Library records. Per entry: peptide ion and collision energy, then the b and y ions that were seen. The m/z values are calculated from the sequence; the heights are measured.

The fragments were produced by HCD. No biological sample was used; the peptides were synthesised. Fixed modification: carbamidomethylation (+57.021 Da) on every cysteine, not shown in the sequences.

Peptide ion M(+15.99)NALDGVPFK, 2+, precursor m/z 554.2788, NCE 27
147.113/8 [y1]
262.086/42 [b2]
294.181/7 [y2]
333.123/42 [b3]
391.234/100 [y3]
446.207/6 [b4]
490.302/3 [y4]
547.324/26 [y5]
561.234/5 [b5]
618.255/2 [b6]
662.351/40 [y6]
717.324/7 [b7]
775.435/43 [y7]
846.472/28 [y8]
960.515/8 [y9]

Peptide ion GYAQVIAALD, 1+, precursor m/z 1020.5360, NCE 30
221.092/41 [b2]
292.129/72 [b3]
420.188/77 [b4]
519.256/100 [b5]
632.340/43 [b6]
703.377/53 [b7]
774.414/54 [b8]
887.499/12 [b9]

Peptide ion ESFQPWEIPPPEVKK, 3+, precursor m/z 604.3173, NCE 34
147.113/9 [y1]
217.082/3 [b2]
275.208/5 [y2]
300.689/2 [y5(2+)]
349.216/16 [y6(2+)]
374.276/5 [y3]
397.742/37 [y7(2+)]
492.209/5 [b4]
503.319/1 [y4]
589.262/2 [b5]
600.372/24 [y5]
660.372/3 [y11(2+)]
697.424/52 [y6]
775.341/4 [b6]
794.477/100 [y7]
904.384/8 [b7]
907.561/7 [y8]
1036.604/4 [y9]
1222.683/1 [y10]
1319.736/1 [y11]

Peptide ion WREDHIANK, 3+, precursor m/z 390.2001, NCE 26
147.113/26 [y1]
223.142/3 [y4(2+)]
261.156/20 [y2]
291.672/19 [y5(2+)]
332.193/62 [y3]
343.188/4 [b2]
362.662/100 [b5(2+)]
419.204/35 [b6(2+)]
445.277/49 [y4]
454.722/32 [b7(2+)]
472.230/10 [b3]
491.757/4 [y8(2+)]
511.744/25 [b8(2+)]
582.336/3 [y5]
587.257/52 [b4]
724.316/94 [b5]
837.400/5 [b6]

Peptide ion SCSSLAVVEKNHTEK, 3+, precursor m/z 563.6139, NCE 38
147.113/60 [y1]
248.070/58 [b2]
276.155/12 [y2]
377.203/25 [y3]
492.759/23 [y8(2+)]
514.262/31 [y4]
542.293/28 [y9(2+)]
577.812/37 [y10(2+)]
628.305/41 [y5]
634.354/10 [y11(2+)]
677.870/9 [y12(2+)]
721.386/9 [y13(2+)]
756.400/39 [y6]
885.442/78 [y7]
984.511/100 [y8]
1083.579/44 [y9]
1154.616/33 [y10]

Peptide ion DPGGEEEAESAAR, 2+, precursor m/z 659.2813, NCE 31
175.119/11 [y1]
213.087/44 [b2]
246.156/9 [y2]
270.108/36 [b3]
317.193/8 [y3]
327.130/35 [b4]
404.225/37 [y4]
456.173/35 [b5]
533.268/30 [y5]
585.215/19 [b6]
601.768/99 [y12(2+)]
604.305/63 [y6]
714.258/13 [b7]
733.348/70 [y7]
785.295/7 [b8]
862.390/87 [y8]
914.337/5 [b9]
991.433/40 [y9]
1048.454/64 [y10]
1105.476/100 [y11]